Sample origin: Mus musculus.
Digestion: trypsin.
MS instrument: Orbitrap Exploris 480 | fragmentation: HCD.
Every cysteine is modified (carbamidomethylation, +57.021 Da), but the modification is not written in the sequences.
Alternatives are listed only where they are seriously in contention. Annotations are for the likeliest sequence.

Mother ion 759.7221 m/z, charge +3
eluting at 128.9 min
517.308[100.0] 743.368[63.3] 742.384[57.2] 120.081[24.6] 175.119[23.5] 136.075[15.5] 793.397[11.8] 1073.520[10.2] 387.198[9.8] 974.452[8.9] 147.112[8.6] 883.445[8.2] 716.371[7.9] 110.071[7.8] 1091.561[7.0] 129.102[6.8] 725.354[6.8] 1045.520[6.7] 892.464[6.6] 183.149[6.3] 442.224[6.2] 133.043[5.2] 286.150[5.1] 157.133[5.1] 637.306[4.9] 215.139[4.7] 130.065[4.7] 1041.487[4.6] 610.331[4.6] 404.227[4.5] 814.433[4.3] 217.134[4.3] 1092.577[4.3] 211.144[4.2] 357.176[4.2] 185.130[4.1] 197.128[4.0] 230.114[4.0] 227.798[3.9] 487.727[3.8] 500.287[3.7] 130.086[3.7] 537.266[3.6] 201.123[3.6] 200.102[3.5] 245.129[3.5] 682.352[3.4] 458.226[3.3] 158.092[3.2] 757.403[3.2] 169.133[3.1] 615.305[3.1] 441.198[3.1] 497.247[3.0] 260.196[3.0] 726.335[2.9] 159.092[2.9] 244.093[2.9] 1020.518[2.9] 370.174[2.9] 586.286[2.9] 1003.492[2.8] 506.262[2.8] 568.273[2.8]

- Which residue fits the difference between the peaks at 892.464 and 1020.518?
  A difference of 128.054 is observed; it matches glutamine (Q), residue mass 128.059.

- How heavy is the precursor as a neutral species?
  Neutral mass = 3 × (m/z − 1.00728) = 2276.144 Da.

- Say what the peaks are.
  y1 +K	147.11
y2 +L	260.20
y4 +DM	506.26
y5 +M	637.31
y7 +GV	793.40
y8 +V	892.46
y9 +Q	1020.52
y10 +A	1091.56
b4	497.25
b5 +L	610.33
b6 +F	757.40
b7 +G	814.43
b8 +C	974.45
b8++	487.73
b9 +V	1073.52
b9++	537.27
y1-H2O	129.10
y1-NH3	130.09
y9-NH3	1003.49
a9	1045.52
F immonium	120.08
C(cam) immonium	133.04

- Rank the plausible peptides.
  #1 QRPDLFGCVIAQVGVMDMLK, 0.99

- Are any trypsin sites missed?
  Missed cleavages: none.